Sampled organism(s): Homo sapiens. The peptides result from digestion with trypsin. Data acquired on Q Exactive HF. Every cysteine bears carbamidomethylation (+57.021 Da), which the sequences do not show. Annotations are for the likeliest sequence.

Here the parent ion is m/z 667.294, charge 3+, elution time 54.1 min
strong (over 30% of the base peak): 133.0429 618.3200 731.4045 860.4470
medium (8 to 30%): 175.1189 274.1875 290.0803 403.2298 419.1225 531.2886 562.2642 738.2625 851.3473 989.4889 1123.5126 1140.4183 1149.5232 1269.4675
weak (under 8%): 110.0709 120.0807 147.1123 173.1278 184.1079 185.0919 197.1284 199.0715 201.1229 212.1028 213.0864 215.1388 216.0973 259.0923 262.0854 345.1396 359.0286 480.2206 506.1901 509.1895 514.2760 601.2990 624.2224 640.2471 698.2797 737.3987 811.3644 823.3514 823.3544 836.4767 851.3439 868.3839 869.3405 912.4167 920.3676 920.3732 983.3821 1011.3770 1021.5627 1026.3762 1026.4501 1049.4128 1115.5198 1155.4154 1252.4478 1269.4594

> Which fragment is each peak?
y1 (175.1189), y2 (274.1875), y3 (403.2298), y4 (531.2886), y5 (618.3200), y6 (731.4045), y7 (860.4470), y8 (989.4889), y9 (1149.5232), b2 (212.1028), b4 (509.1895), b5 (624.2224), b7 (738.2625), b8 (851.3473), b9 (1011.3770), b9^2 (506.1901), b10 (1140.4183), b11 (1269.4594), y5-NH3 (601.2990), a2 (184.1079), a8 (823.3514), a9 (983.3821), internal-IS-CO (173.1278), internal-IS (201.1229), internal-SQ (216.0973), internal-EE (259.0923), internal-CE-CO (262.0854), internal-CE (290.0803), internal-SQE (345.1396), internal-CEE (419.1225), imm(H) (110.0709), imm(C(cam)) (133.0429)

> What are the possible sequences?
NPCHN[Deamidated]GGLCEEISQEVR
How sure: fairly high, 90%
Also possible: N[Deamidated]PCHNGGLCEEISQEVR (very low, 10%)

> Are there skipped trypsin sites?
Count: 0.

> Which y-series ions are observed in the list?
y1, y2, y3, y4, y5, y6, y7, y8 and y9.

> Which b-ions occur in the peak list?
b2, b4, b5, b7, b8, b9, b10 and b11.

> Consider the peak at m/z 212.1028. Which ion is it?
You are looking at b2 at m/z 212.1028, which corresponds to the first 2 residues (NP), charge 1+.